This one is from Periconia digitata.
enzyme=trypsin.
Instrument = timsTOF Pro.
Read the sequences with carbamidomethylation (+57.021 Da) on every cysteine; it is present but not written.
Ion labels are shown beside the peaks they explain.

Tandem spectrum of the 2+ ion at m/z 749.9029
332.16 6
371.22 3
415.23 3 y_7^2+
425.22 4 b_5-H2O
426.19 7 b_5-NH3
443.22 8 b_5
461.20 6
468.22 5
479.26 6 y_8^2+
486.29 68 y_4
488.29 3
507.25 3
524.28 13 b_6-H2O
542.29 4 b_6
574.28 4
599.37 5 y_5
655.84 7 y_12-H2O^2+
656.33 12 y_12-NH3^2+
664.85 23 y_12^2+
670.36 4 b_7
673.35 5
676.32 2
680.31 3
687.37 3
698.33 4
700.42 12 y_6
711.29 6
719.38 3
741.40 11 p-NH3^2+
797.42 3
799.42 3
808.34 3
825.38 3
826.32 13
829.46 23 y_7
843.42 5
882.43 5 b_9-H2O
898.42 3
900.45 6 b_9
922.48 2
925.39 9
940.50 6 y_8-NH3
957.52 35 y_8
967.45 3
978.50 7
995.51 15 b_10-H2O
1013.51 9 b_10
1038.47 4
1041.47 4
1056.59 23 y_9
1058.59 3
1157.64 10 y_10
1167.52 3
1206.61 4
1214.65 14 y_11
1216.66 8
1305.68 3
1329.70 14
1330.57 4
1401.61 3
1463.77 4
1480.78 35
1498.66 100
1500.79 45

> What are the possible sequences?
AVNGTVQETIPELK
Reliability: confident